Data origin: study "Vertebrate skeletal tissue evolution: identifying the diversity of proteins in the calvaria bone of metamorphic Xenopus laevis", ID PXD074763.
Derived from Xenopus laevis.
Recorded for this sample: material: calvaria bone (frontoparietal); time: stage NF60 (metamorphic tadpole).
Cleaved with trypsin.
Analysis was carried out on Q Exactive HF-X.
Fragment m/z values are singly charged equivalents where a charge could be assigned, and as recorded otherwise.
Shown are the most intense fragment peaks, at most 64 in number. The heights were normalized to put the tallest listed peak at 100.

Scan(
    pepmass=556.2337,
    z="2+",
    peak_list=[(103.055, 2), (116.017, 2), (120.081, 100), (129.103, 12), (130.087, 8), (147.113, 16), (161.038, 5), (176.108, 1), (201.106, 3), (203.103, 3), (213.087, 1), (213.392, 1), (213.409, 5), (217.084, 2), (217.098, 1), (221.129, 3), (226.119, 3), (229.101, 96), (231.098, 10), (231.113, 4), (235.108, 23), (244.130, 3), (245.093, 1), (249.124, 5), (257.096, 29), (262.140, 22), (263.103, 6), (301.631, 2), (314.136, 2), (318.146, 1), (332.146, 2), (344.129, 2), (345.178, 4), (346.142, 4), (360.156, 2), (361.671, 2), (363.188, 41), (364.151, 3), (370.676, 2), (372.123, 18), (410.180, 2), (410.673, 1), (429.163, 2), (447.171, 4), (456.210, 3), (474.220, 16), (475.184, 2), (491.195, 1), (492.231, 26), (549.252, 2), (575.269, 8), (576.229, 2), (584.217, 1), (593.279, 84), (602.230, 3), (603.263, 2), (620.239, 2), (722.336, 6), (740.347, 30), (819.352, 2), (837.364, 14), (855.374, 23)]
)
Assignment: C[+39.9949]LDFTETDK
Confidence: moderate
Alternatives: none
Peaks accounted for: [(120.08, "Imm-F"), (229.10, "a2"), (593.28, "y5"), (363.19, "y3"), (740.35, "y6"), (257.10, "b2"), (492.23, "y4"), (235.11, "internal-DF-28"), (855.37, "y7"), (262.14, "y2"), (372.12, "b3"), (147.11, "y1"), (474.22, "y4-18"), (837.36, "y7-18"), (129.10, "y1-18"), (231.10, "internal-TE"), (130.09, "y1-17"), (575.27, "y5-18"), (722.34, "y6-18"), (263.10, "internal-DF"), (249.12, "internal-FT"), (231.11, "internal-FT-18"), (345.18, "y3-18"), (346.14, "internal-DFT-18"), (447.17, "internal-TETD"), (221.13, "internal-FT-28"), (364.15, "internal-DFT"), (244.13, "y2-18"), (602.23, "b5-18"), (203.10, "internal-TE-28"), (620.24, "b5"), (314.14, "internal-TET-18"), (361.67, "y6-18(2+)"), (217.08, "internal-TD"), (332.15, "internal-TET"), (344.13, "a3"), (370.68, "y6(2+)"), (116.02, "a1"), (213.09, "internal-TE-18")]